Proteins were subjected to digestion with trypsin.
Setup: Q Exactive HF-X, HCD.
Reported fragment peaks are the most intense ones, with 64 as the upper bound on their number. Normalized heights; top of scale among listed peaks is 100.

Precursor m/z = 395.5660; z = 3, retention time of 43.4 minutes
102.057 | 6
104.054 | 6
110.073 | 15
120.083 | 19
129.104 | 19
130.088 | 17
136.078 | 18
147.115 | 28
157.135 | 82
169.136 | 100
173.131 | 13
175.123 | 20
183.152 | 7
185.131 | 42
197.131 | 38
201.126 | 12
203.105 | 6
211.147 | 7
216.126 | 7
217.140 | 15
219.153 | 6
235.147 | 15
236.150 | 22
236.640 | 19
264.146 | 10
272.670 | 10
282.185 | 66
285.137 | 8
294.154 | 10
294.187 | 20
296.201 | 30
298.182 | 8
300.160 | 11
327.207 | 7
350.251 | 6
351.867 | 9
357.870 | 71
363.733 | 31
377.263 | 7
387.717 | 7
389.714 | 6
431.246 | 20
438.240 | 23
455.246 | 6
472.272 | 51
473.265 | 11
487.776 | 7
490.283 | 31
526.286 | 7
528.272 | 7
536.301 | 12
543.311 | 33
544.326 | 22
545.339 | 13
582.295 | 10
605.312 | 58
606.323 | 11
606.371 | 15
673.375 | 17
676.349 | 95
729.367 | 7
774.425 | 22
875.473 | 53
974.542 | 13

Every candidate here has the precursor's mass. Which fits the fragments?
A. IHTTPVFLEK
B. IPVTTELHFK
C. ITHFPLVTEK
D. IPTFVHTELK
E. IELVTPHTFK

B: IPVTTELHFK. Series b and y, matched ions: 2 for A, 15 for B, 2 for C, 6 for D and 3 for E.

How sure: almost certain
Ions assigned:
102.057  immonium E
110.073  immonium H
120.083  immonium F
129.104  y1-H2O
130.088  y1-NH3
147.115  y1
183.152  a2
211.147  b2
216.126  y3²⁺
272.670  y4²⁺
294.187  y2
298.182  PVT internal
357.870  y9³⁺
387.717  y6²⁺
431.246  y3
438.240  y7²⁺
487.776  y8²⁺
528.272  PVTTE internal
536.301  y9²⁺
544.326  y4
673.375  y5
774.425  y6
875.473  y7
974.542  y8